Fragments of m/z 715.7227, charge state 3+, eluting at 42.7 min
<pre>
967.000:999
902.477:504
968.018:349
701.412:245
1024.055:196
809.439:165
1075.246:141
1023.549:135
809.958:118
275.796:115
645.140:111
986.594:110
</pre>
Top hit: VLEADSEPRLDALLTSFLR
Posterior probability: 0.90
PTMs: none
Molecular formula: C95H157N25O31
Calculated mass: 2144.1477 Da
Precursor mass error: -0.7 ppm
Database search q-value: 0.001
Fragment ions: 967.00 (y17++), 902.48 (y16++), 701.41 (y12++), 1024.06 (y18++ M+1), 809.44 (y14++), 1023.55 (y18++)

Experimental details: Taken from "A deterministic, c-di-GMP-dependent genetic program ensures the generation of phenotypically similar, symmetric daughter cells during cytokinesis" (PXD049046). The sample material stems from Myxococcus xanthus. Proteolysis was carried out with trypsin. Precursors were fragmented using HCD; instrument: Orbitrap Exploris 480.